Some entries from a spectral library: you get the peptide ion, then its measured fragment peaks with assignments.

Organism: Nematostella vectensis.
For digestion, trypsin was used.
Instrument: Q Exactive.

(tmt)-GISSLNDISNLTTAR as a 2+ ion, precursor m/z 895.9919
110.071 101
140.047 241
158.092 106 y1-NH3
175.118 563 y1
176.159 163
188.159 154
230.169 755 whole tag
246.155 84 y2
287.190 447 b1
372.279 367 a2
376.274 137
400.274 357 b2
448.250 83 y4
458.749 99
487.306 232 b3
501.323 83
558.806 104
574.338 246 b4
659.426 93 a5
687.421 173 b5
762.408 127 y7
801.463 153 b6
875.491 714 y8
880.983 84
916.490 846 b7
990.517 92 y9
1029.573 202 b8
1104.560 174 y10
1116.608 101 b9
1217.644 112 y11
1230.648 150 b10
1304.677 194 y12
1391.708 326 y13
1504.792 88 y14
1561.812 153
1615.831 157
1632.848 287
1633.846 999
1746.945 251
1772.964 391
Assignment confidence: 0.99